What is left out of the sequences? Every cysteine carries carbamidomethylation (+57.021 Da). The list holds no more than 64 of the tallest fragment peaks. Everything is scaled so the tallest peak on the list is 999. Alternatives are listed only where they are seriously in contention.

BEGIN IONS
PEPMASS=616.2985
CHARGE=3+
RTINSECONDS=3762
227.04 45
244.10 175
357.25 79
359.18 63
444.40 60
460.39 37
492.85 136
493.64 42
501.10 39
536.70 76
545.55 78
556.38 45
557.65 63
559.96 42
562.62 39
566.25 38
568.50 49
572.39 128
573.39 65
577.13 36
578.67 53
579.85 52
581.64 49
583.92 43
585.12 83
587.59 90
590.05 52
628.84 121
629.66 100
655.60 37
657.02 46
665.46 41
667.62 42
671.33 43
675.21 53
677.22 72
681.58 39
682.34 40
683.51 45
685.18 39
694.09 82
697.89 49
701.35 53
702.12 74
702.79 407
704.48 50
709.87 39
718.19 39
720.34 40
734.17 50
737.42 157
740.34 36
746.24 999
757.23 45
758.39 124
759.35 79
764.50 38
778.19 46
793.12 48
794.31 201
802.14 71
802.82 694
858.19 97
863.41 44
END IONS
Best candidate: DQLSFGKSPEGVDKPEN
Match probability: 99%
Modified residues: none
Elemental formula: C79H123N21O30
Monoisotopic mass: 1845.8745 Da
Error: -0.4 ppm
Cleavages seen: 9 of 16
Protein match: TPR repeat-containing protein C19B12.01 (SPAC19B12.01, O36033)
Organism: Schizosaccharomyces pombe
Neutral mass: 1845.874 Da
Residues the ladder does not order: D1-Q2, G6-S8, P9-E10, V12-K14, P15-E16
Peaks accounted for: 359.18 -> y3 +PEN | 701.35 -> y6 +VDK | 758.39 -> y7 +G | 492.85 -> y9^2 +PE | 628.84 -> y12^2 +GKS | 702.79 -> y13^2 +F | 746.24 -> y14^2 +S | 802.82 -> y15^2 +L | 357.25 -> b3 +DQL | 863.41 -> b8 | 858.19 -> b16^2 | 585.12 -> y5-NH3

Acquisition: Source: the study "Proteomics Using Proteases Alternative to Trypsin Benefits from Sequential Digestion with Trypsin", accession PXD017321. Sample species: Schizosaccharomyces pombe OY26. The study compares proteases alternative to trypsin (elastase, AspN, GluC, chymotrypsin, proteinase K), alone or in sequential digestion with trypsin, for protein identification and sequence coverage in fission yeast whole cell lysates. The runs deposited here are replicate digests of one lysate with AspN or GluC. Experimental condition: strain: oy26; material: whole cell lysate; extract: in-gel digest with AspN. Proteins were digested with Asp-N. The peptide ions were fragmented by CID; the mass spectrometer was LTQ Orbitrap Elite. Expect fragment mass errors of up to 0.5 m/z.